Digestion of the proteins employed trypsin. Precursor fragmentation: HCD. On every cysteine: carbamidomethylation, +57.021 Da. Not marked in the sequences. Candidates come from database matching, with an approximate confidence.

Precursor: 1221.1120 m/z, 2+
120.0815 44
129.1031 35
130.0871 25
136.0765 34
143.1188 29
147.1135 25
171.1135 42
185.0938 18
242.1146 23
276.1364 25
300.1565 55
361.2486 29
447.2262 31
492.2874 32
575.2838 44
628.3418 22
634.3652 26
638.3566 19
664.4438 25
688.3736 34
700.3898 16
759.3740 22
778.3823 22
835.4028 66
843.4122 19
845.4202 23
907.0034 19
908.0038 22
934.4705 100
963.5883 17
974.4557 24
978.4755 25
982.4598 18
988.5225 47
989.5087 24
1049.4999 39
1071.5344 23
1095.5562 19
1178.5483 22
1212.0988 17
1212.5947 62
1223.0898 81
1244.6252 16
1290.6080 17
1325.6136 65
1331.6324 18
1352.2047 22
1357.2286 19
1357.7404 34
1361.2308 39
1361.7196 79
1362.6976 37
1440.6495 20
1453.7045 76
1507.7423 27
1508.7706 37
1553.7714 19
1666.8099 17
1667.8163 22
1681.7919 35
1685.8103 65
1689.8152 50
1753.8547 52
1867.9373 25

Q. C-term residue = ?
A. K, lysine.

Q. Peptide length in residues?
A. 22 residues in total.

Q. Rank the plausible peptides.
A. GLEFQISNVKFEDVGGNDMTLK
How sure: 0.99
Runners-up: n/a

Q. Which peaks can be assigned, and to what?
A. y1 (147.1135), y3 (361.2486), y4 (492.2874), y7 (778.3823), y8 (835.4028), y9 (934.4705), y10 (1049.4999), y11 (1178.5483), y12 (1325.6136), y13 (1453.7045), y15 (1666.8099), y16 (1753.8547), y19^2 (1071.5344), b2 (171.1135), b3 (300.1565), b4 (447.2262), b5 (575.2838), b6 (688.3736), b9 (988.5225), b13 (1507.7423), y1-H2O (129.1031), y1-NH3 (130.0871), a2 (143.1188), p-H2O^2 (1212.0988), p-NH3^2 (1212.5947), int FQ (276.1364), imm F (120.0815), y15 M+1 (1667.8163)

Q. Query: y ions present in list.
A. y1, y3, y4, y7, y8, y9, y10, y11, y12, y13, y15, y16 and y19.

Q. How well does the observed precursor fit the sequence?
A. m/z calculated: 1221.1045. Resulting error: +6.2 ppm.

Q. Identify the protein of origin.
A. Nuclear valosin-containing protein-like (NVL, O15381), residues 254 to 275.